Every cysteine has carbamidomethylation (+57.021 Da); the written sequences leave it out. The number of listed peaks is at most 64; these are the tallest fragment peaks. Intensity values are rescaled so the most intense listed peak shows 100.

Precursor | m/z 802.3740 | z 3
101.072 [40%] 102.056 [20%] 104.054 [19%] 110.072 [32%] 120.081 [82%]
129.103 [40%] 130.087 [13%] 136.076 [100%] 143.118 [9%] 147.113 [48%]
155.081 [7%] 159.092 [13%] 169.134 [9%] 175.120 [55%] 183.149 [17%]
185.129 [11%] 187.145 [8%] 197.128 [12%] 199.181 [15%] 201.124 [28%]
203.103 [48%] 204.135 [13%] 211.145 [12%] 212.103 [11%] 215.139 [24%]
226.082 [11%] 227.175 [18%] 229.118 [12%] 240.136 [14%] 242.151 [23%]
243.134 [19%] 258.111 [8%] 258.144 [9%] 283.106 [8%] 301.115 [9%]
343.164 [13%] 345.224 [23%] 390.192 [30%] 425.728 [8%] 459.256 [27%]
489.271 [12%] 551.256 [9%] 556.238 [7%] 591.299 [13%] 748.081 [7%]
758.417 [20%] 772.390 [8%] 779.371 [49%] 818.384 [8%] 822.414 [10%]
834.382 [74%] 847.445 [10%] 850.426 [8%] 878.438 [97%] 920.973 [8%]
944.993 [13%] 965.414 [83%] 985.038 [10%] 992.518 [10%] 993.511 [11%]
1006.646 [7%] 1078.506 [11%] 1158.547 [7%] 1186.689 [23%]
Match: GTVFVSGGDGTVSYIMDQMDAVR
Confidence: fairly confident
Molecular formula: C102H161N27O36S2; Error: -1.5 ppm; Backbone bonds with an ion: 7 of 22; Neutral mass: 2404.100 Da
Explained peaks: 136.076 immonium Y; 965.414 y8; 120.081 immonium F; 834.382 y7; 175.120 y1; 101.072 immonium Q; 345.224 y3; 104.054 immonium M; 240.136 b3-H2O; 591.299 y5; 1078.506 y9; 258.144 b3

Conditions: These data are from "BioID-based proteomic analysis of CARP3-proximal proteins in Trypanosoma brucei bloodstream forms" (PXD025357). Sample organism: Trypanosoma brucei. Conditions of this sample: material: cells; time: bloodstream form. Protease: trypsin. The spectra were recorded on Q Exactive. Fragment peaks have been charge-reduced to 1+ wherever their charge could be determined.